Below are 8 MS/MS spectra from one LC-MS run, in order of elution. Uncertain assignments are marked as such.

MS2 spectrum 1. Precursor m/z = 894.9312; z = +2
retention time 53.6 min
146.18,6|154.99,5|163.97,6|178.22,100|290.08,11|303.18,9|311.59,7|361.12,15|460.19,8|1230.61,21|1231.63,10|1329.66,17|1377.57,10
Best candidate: C(+57.02)EAVVAELK(+114.04)QEDQR (90%)
Formula: C72H121N23O28S | Precursor mass error: +0.4 ppm | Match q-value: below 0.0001
What each peak is: y2 = 303.18; y9 = 1230.61; y10 = 1329.66; b2 = 290.08; b3 = 361.12; b4 = 460.19

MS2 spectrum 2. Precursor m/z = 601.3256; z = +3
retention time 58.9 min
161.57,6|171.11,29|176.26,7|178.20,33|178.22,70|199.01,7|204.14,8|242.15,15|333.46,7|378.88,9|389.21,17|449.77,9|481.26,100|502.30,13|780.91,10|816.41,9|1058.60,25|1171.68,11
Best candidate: VAAAASC(+57.02)LSQK(+114.04)VLGQGK (90%)
Formula: C75H132N24O25S | Precursor mass error: +1.9 ppm | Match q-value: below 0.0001
What each peak is: y2 = 204.14; y4 = 389.21; y5 = 502.30; y9 = 1058.60; y10 = 1171.68; y14^2 = 780.91; y15^2 = 816.41; b2 = 171.11; b3 = 242.15

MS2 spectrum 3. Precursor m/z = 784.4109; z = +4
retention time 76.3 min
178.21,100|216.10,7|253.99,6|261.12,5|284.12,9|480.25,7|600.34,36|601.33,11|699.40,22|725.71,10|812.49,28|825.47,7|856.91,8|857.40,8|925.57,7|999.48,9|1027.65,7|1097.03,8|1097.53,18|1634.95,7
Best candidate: ENVK(+114.04)TGVKPDASDQEPEGLTLLVPDIQK (30%); else ENVKTGVK(+114.04)PDASDQEPEGLTLLVPDIQK (30%)
The fragments leave the site open.
What each peak is under the best match: y5 = 600.34; y6 = 699.40; y7 = 812.49; y8 = 925.57; b15^2 = 856.91; b20-17^2 = 1097.03; a2 = 216.10; int(PDA) = 284.12; b20-17^2 isotope = 1097.53

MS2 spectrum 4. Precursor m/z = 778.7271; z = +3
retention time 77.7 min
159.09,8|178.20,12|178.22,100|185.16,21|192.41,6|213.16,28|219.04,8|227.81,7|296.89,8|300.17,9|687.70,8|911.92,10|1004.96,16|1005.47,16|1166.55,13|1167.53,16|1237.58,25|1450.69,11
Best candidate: LVIWGTDVNVAAC(+57.02)K(+114.04)ENFQR (90%)
Formula: C102H160N30O31S | Precursor mass error: +0.4 ppm | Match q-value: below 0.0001
What each peak is: y8 = 1166.55; y9 = 1237.58; y11 = 1450.69; y15^2 = 911.92; y16^2 = 1004.96; b2 = 213.16; a2 = 185.16; int(IW) = 300.17; imm(W) = 159.09

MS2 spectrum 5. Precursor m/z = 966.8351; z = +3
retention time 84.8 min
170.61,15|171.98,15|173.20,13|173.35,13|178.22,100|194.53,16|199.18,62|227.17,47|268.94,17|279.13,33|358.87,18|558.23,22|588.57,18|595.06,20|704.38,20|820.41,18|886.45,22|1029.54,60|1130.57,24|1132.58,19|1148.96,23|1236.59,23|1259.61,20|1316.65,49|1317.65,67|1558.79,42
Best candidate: LLEAGSSLDIQNVK(+114.04)GETPLDMALQNK (90%)
Formula: C123H208N34O44S | Precursor mass error: +1.0 ppm | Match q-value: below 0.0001
What each peak is: y6 = 704.38; y9 = 1029.54; y10 = 1130.57; y11 = 1259.61; y12 = 1316.65; y13 = 1558.79; b2 = 227.17; b9 = 886.45; y14-18^2 = 820.41; a2 = 199.18; y12 isotope = 1317.65

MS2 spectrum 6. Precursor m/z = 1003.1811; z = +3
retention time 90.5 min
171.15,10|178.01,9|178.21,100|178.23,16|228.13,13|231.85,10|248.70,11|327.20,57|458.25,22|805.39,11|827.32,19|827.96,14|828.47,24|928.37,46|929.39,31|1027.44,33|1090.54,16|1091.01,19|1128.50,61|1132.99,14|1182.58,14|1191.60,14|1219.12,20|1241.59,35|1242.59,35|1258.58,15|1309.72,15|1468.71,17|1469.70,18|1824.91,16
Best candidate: VVQMLGSLGGQINK(+114.04)NLLTVTSSDEMMK (90%)
Formula: C126H219N35O43S3 | Precursor mass error: +0.9 ppm | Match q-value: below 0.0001
What each peak is: y7 = 827.32; y8 = 928.37; y9 = 1027.44; y10 = 1128.50; y11 = 1241.59; y13 = 1468.71; y15 = 1824.91; y19^2 = 1090.54; y22^2 = 1219.12; b3 = 327.20; b4 = 458.25; b8 = 828.47; a2 = 171.15; int(VQ) = 228.13; y11 isotope = 1242.59; y13 isotope = 1469.70

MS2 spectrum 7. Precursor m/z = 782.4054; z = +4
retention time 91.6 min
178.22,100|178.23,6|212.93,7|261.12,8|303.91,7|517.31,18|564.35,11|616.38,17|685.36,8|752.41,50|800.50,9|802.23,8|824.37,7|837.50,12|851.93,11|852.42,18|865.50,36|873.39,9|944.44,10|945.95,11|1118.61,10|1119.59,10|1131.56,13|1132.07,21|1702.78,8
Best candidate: HLLSLMGIPYLDAPSEAEASC(+57.02)AALVK(+114.04)AGK (90%)
Formula: C137H224N36O43S2 | Precursor mass error: +1.1 ppm | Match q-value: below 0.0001
What each peak is: y4 = 517.31; y5 = 616.38; y7 = 800.50; y10 = 1118.61; y16^2 = 851.93; y21^2 = 1131.56; b5 = 564.35; b7 = 752.41; b8 = 865.50; a8 = 837.50; int(PY) = 261.12; y21^2 isotope = 1132.07

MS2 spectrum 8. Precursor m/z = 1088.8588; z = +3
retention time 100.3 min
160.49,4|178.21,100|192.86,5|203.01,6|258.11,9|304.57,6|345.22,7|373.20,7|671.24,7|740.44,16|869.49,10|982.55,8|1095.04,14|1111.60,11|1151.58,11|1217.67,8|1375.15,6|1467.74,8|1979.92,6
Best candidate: QEDWEYIIGFC(+57.02)DQINK(+114.04)ELEGPQIAVR (60%)
What each peak is: y3 = 345.22; y7 = 740.44; y8 = 869.49; y9 = 982.55; y10 = 1111.60; b2 = 258.11; b5-17 = 671.24

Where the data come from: This one is from Homo sapiens. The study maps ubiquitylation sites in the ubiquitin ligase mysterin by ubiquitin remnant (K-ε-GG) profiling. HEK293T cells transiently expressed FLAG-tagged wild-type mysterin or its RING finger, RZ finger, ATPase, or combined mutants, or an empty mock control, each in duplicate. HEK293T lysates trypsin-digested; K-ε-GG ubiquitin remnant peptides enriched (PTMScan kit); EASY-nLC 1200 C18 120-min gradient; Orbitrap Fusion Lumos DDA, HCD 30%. Digestion was done with trypsin. How were the spectra acquired? On Orbitrap Fusion Lumos, using HCD.